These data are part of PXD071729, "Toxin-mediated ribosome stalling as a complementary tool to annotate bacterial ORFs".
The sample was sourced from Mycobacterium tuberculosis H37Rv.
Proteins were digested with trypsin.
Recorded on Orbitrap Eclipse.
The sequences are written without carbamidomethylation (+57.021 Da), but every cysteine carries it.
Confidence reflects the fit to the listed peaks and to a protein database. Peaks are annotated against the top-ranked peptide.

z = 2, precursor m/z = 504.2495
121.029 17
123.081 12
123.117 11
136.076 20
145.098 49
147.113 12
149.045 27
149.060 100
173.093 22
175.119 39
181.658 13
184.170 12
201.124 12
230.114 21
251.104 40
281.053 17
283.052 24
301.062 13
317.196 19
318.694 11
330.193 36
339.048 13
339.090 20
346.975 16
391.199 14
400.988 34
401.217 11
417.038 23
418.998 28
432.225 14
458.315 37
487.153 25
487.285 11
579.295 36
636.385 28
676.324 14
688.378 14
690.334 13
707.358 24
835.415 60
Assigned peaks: 175.119 (y1) | 317.196 (y3) | 432.225 (y4) | 579.295 (y5) | 707.358 (y6) | 835.415 (y8) | 173.093 (b2) | 230.114 (b3) | 690.334 (y6-NH3) | 145.098 (a2)
Top hit: TAGAQFDAAR
Confidence in the match: 99%
Other possibilities: nothing close
Chemical formula: C42H66N14O15; Precursor error: +1.2 ppm; Share of listed intensity explained: 31%; Bond coverage: 7 of 9; From protein: Glycogen phosphorylase (glgP, P9WMW1); Position in protein: 729-738; Taxon: Mycobacterium tuberculosis; Order not shown by the fragments: T1-A2